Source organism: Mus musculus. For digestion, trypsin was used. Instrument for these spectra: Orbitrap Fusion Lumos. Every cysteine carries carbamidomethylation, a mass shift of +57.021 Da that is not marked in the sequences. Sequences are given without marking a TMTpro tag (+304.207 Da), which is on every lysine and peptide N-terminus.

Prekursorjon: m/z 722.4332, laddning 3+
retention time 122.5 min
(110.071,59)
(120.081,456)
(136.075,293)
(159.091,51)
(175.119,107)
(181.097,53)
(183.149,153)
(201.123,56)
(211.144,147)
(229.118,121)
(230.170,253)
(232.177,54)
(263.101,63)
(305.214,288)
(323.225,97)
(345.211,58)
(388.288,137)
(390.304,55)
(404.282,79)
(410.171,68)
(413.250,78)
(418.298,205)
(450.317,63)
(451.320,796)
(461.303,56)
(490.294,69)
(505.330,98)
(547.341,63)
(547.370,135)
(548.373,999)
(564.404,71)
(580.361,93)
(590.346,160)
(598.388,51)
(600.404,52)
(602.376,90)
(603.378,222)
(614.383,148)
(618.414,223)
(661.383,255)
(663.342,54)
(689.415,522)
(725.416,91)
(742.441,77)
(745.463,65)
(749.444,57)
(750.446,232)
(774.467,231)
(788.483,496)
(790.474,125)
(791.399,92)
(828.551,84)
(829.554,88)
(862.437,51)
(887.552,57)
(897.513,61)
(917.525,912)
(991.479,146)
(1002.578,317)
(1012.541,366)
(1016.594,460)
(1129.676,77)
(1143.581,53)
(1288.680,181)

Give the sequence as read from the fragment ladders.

With a charge of 3+, the precursor at m/z 722.4332 amounts to 2164.278 Da as a neutral molecule.

y ladder as read from the C-terminus, with water plus a proton (19.018) as the base:
y1 451.320: +432.302 = K(+304.21)
y2 548.373: +97.053 = P
y 790.474: +242.101 = maybe N + Q; order not shown
From the last y ion to the intact peptide (MH+): 1374.81 = residues left unassigned

b ladder, starting at 1.007 for a proton, read from the N-terminus:
b1 404.282: +403.275 = V with the terminal +304.21
b2 461.303: +57.021 = G
b3 590.346: +129.043 = E
b4 689.415: +99.069 = V
b5 788.483: +99.068 = V
b6 917.525: +129.042 = E
b7 1016.594: +99.069 = V
b8 1129.676: +113.082 = L/I

The complement of y 790.474 lies 246.14 from b 1129.676: maybe F + V; order not shown

These steps get as far as VGEVVEVL[gap 246.14][gap 242.101]PK, leaving the gaps open. L stands for leucine or isoleucine, which have the same mass.

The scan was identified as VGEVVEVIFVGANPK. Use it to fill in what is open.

Gap 246.14 -> FV (246.137)
Gap 242.101 -> GAN (242.102)
Its calculated mass is 2164.275 Da, and the precursor gives 2164.278.

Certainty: 0.99
Interpreted peaks: immonium F at 120.081; internal EV-CO at 201.123; internal EV at 229.118; tag ion at 305.214; b1+ at 404.282; y1+ at 451.320; b2+ at 461.303; y2+ at 548.373; b3+ at 590.346; b4+ at 689.415; b5+ at 788.483; y5+ at 790.474; b6+ at 917.525; b7+ at 1016.594; b8+ at 1129.676
Another precursor seems to contribute: LENLIDVPLIQYK [z=3] - b2+ at 547.341; y2+ at 614.383; b3+ at 661.383; y3+ at 742.441; b4+ at 774.467; b5+ at 887.552; b6+ at 1002.578